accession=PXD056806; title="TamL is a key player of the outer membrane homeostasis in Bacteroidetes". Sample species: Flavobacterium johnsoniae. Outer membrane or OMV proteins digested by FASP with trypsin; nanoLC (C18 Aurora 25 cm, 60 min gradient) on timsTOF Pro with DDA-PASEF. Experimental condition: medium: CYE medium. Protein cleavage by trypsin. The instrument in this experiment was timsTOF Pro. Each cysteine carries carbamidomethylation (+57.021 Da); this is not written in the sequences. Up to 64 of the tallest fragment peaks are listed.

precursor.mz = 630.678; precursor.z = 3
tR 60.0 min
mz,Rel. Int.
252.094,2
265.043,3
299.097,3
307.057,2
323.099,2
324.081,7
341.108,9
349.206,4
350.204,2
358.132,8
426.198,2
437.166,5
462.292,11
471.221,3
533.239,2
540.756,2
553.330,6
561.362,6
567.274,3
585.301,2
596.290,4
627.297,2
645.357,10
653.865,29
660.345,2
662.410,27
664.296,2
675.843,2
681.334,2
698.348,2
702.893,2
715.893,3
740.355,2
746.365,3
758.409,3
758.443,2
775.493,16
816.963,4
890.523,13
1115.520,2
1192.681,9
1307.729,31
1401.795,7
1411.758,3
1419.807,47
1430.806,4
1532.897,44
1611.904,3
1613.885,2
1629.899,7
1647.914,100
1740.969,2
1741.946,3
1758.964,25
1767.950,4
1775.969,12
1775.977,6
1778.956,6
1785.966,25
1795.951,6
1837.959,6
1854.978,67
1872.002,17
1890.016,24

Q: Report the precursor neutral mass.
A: The expression (m/z − 1.00728) × 3 evaluates to 1889.012 Da.

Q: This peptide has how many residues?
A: It contains 17 residues.

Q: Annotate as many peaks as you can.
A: 349.21: y3 +TTK, 462.29: y4 +L, 561.36: y5 +V, 662.41: y6 +T, 775.49: y7 +L, 890.52: y8 +D, 553.33: y10^2+ +SK, 1192.68: y11 +S, 653.87: y12^2+ +N, 1419.81: y13 +I, 1532.90: y14 +L, 1647.91: y15 +D, 1775.98: y16 +Q, 358.13: b3 +NQD, 471.22: b4 +L, 698.35: b6 +IN, 645.36: y12-NH3^2+, 1401.80: y13-H2O, 758.44: y14-NH3^2+, 1629.90: y15-H2O, 1758.96: y16-NH3, 341.11: b3-NH3, 567.27: b5-NH3, 1890.02: precursor

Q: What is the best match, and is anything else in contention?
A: NQDLINSSKDLTVLTTK (99%)

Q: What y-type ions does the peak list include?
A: y3, y4, y5, y6, y7, y8, y10, y11, y12, y13, y14, y15 and y16.